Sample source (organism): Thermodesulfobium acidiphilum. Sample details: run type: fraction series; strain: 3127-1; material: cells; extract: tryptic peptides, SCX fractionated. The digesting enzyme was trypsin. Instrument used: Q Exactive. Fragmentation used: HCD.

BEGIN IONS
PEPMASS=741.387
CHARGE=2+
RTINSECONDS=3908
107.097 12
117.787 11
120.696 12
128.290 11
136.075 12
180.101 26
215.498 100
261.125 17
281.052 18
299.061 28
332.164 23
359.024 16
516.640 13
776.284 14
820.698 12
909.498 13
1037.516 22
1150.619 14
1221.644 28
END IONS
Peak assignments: 1037.516 is y_9 | 1150.619 is y_10 | 1221.644 is y_11 | 261.125 is b_2 | 332.164 is b_3
Rank 1: IM[+15.9949]AIEDVFTITGR
Est. probability: 80%